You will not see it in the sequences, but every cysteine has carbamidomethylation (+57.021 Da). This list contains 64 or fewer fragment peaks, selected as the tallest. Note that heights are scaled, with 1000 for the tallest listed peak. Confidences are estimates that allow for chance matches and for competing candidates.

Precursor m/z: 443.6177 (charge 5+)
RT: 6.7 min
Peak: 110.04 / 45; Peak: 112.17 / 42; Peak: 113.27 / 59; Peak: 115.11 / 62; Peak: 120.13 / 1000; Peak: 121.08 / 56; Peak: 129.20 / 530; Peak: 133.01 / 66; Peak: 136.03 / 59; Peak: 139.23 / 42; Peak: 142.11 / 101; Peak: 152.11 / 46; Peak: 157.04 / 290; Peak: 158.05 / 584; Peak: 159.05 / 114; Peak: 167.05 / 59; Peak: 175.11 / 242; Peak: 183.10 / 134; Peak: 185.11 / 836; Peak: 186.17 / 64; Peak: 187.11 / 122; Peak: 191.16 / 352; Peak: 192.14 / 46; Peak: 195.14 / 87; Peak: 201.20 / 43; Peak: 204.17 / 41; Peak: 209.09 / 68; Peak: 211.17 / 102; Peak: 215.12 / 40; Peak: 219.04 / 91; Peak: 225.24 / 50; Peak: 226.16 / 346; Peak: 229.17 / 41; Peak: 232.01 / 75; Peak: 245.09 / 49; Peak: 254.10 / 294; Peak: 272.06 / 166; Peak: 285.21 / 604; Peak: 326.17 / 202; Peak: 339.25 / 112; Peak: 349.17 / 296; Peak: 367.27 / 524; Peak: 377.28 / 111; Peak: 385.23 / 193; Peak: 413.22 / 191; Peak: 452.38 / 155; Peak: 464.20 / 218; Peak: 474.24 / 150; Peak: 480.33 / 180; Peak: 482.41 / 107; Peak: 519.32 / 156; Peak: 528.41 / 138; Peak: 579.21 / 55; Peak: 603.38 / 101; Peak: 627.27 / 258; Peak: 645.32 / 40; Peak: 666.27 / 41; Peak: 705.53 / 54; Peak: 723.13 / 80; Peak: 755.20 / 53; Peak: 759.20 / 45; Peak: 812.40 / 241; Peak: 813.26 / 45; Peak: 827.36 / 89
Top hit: RPLLAFACDDKDGKYDSSR 99%
Molecular formula: C94H148N28O32S
Calculated mass: 2213.0535 Da
Precursor mass error: -0.6 ppm
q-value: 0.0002
Neutral mass: 2213.052 Da
Explained peaks: 120.13 -> immonium F, 129.20 -> a1, 136.03 -> immonium Y, 157.04 -> y1-18, 158.05 -> y1-17, 175.11 -> y1, 226.16 -> a2, 245.09 -> y2-17, 254.10 -> b2, 339.25 -> a3, 349.17 -> y3, 367.27 -> b3, 464.20 -> y4, 480.33 -> b4, 519.32 -> y9-18^2, 528.41 -> y9^2, 627.27 -> y5, 812.40 -> y7, 813.26 -> y7 isotope

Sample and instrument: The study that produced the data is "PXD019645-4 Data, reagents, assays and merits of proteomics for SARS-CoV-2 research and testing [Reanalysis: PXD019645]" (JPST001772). Digestion enzyme: trypsin. The instrument in this experiment was Orbitrap Fusion Lumos. MS2 resolution: low (0.5 m/z tolerance).